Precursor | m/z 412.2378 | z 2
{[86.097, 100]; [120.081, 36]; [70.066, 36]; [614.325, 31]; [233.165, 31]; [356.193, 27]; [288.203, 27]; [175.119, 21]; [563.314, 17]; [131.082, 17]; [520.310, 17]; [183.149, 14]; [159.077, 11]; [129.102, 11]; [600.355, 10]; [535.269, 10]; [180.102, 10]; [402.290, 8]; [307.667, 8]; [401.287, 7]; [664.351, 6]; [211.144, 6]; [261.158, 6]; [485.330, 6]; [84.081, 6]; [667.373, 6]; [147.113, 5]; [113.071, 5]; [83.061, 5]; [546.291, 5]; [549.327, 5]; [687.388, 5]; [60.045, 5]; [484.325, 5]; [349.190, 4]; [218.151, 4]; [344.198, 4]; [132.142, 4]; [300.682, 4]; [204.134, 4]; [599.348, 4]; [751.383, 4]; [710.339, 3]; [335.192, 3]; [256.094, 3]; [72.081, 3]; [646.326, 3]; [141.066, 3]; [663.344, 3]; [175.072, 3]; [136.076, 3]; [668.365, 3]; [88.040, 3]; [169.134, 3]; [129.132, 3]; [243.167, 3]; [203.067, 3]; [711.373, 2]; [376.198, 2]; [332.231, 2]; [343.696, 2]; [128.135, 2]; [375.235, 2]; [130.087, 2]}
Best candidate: LFSTK(carb)GK, uncertain
Annotation:
y1+: 147.113
y2+: 204.134
y3+: 375.235
y5+: 563.314
b2+: 261.158
y1-H2O+: 129.102
y1-NH3+: 130.087
y5-NH3+: 546.291
a2+: 233.165
S immonium: 60.045
K-NH3 immonium: 84.081
L/I immonium: 86.097
F immonium: 120.081

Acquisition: Source species: Homo sapiens. Sample details: treatment: bait: biotinylated LINC00955 RNA probe. Cleavage enzyme: trypsin. Instrument: Q Exactive HF; fragmentation: HCD.